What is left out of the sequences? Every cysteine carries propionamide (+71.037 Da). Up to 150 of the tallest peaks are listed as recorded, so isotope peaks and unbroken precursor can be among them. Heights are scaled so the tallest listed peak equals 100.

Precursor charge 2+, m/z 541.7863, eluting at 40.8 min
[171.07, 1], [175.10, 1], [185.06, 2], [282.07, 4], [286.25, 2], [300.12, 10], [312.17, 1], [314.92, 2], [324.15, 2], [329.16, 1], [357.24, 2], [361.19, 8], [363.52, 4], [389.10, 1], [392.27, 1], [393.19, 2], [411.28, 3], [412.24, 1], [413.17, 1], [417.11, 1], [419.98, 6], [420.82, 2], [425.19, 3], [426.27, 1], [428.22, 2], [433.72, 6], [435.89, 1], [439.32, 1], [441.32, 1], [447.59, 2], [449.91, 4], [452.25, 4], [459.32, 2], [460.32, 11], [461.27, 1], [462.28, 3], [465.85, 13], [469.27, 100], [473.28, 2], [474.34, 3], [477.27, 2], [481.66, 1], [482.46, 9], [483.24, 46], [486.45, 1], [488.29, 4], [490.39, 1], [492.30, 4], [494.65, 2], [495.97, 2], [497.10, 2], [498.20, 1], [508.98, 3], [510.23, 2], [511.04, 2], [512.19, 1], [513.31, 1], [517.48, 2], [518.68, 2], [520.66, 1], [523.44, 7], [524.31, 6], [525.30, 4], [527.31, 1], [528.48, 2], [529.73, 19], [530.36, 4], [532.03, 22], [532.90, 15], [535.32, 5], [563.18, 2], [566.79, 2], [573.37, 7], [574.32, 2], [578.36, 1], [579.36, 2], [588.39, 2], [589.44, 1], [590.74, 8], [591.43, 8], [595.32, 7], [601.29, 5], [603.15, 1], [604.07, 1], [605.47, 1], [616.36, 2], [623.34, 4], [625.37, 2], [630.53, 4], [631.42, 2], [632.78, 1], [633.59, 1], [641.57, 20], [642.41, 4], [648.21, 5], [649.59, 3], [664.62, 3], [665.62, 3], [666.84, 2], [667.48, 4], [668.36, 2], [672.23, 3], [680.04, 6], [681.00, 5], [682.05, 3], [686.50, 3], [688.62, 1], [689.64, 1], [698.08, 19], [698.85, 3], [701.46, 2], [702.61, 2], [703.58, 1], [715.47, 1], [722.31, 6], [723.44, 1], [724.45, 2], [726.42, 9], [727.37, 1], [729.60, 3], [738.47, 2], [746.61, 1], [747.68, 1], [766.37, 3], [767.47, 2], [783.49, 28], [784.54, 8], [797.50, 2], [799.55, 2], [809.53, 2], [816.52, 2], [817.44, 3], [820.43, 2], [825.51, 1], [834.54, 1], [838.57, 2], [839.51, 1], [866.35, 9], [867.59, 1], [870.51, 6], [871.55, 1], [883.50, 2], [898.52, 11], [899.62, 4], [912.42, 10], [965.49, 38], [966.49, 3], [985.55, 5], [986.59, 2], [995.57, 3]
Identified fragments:
411.28: y4
595.32: y6
726.42: y7
912.42: y9
286.25: b3
357.24: b4
488.29: b5
601.29: b6
672.23: b7
809.53: b8
866.35: b9
965.49: b10
483.24: b10^2 or y10-H2O^2
727.37: y7 13C
966.49: b10 13C
Top candidate: VADAMLAHGVV
Conf.: 0.99
Formula: C47H79N13O14S; Monoisotopic mass: 1081.5590 Da; Precursor mass error: -0.9 ppm; Explained intensity: 19%; Bonds covered: 9 of 10; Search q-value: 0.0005

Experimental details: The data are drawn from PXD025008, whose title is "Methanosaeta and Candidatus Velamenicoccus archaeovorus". The sample: run type: fraction series; organism: Methanosaeta and Candidatus Velamenicoccus archaeovorus (enrichment culture); material: cells; medium: methanogenic medium with limonene as carbon source; extract: 10 000 S pellet (10kS cells); fraction: gel slice 02. Digestion of the proteins employed trypsin. Recorded with CID fragmentation (instrument: LTQ Orbitrap Velos). Expect fragment mass errors of up to 0.5 m/z.